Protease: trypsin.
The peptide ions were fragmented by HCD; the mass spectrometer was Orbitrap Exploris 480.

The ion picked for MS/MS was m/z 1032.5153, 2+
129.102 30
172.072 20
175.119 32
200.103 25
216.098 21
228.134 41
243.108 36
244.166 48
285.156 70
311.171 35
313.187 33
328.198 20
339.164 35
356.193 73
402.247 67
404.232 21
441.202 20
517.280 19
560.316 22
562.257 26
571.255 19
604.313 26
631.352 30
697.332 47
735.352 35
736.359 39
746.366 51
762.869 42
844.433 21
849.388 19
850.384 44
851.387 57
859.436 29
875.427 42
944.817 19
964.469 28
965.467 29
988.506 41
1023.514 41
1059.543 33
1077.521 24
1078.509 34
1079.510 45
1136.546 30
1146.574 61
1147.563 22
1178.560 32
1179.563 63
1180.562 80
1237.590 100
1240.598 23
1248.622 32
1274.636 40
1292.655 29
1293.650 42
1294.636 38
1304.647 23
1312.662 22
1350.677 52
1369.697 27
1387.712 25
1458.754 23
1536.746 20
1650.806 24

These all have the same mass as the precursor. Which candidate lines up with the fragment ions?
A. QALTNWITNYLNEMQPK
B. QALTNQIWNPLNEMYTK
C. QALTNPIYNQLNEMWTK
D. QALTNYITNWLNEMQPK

Candidate A: QALTNWITNYLNEMQPK. b and y ions matched: 9 for A, 4 for B, 4 for C and 6 for D.

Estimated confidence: 99%
What each peak is:
ion	m/z
y2+	244.17
y7+	859.44
y9+	1136.55
y10+	1237.59
y11+	1350.68
y12+	1536.75
y13+	1650.81
b2+	200.10
b3+	313.19
y1-H2O+	129.10
b6-NH3+	697.33
p-H2O++	1023.51